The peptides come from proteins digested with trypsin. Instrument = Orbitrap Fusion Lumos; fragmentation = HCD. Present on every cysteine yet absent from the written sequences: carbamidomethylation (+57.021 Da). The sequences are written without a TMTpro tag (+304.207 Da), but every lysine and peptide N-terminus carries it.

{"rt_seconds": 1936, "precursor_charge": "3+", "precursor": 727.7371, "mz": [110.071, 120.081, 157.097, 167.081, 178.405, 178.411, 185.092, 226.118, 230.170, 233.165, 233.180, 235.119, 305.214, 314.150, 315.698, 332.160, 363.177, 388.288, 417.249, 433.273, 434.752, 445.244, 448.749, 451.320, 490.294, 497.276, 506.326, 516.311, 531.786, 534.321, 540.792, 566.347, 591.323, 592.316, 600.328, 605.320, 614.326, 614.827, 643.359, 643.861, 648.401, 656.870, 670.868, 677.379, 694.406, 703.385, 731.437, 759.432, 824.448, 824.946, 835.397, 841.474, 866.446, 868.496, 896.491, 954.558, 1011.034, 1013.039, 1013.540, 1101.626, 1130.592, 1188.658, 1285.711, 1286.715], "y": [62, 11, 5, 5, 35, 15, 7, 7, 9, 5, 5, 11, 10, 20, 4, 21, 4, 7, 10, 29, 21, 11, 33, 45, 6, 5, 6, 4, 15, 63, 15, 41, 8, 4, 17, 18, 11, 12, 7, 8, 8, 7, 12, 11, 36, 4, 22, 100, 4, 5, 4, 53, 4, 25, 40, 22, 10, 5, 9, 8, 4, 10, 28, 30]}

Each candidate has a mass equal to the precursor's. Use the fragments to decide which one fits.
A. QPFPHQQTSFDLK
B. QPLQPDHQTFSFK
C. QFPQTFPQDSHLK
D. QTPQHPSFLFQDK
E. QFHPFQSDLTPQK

D

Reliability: 99%
Peaks accounted for: 451.320: y1, 566.347: y2, 694.406: y3, 841.474: y4, 954.558: y5, 1101.626: y6, 1188.658: y7, 1285.711: y8, 643.359: y8++, 824.448: y11++, 433.273: b1, 534.321: b2, 759.432: b4, 896.491: b5, 448.749: b5++, 497.276: b6++, 540.792: b7++, 614.326: b8++, 670.868: b9++, 677.379: y3-NH3, 516.311: b2-H2O, 531.786: b7-H2O++, 605.320: b8-H2O++, 506.326: a2, 731.437: a4, 868.496: a5, 157.097: internal PS-CO, 167.081: internal PS-H2O, 185.092: internal PS, 226.118: internal PQ, 235.119: internal HP, 314.150: internal PSF-H2O, 332.160: internal PSF, 363.177: internal PQH, 445.244: internal PSFL, 592.316: internal PSFLF, 110.071: H immonium, 120.081: F immonium, 305.214: whole tag, 614.827: b8++ M+1, 643.861: y8++ M+1, 824.946: y11++ M+1, 1286.715: y8 M+1